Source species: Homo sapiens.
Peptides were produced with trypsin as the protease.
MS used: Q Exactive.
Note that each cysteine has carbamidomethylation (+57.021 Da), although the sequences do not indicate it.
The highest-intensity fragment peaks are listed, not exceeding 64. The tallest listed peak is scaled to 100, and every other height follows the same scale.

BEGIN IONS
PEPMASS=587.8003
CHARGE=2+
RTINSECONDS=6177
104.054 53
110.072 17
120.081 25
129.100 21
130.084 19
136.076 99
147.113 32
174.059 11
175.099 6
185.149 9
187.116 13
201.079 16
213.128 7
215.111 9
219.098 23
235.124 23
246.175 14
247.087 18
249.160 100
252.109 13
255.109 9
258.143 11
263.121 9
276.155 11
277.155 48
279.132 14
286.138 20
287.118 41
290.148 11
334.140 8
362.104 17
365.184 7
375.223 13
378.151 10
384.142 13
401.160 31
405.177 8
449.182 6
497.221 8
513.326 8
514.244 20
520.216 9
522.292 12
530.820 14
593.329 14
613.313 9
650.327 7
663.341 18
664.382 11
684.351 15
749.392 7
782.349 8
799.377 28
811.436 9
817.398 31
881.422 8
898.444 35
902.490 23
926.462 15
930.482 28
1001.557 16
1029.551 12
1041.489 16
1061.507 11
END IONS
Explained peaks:
y2+	287.12
y3+	401.16
y4+	514.24
y5+	613.31
y6+	684.35
y7+	799.38
y8+	898.44
y9+	1061.51
b2+	277.16
y4-NH3+	497.22
y7-NH3+	782.35
y8-NH3+	881.42
a2+	249.16
int. NH	252.11
int. VDA	286.14
imm M	104.05
imm H	110.07
imm Y	136.08
Proposed peptide: IYVDAVINHM
Posterior probability: 99%
Other candidates: nothing close
Modifications: none | Molecular formula: C53H83N13O15S | Monoisotopic mass: 1173.5852 Da | Backbone bonds with an ion: 8 of 9 | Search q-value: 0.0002 | Precursor neutral mass: 1173.586 Da | Order not fixed by the main ion series: H9-M10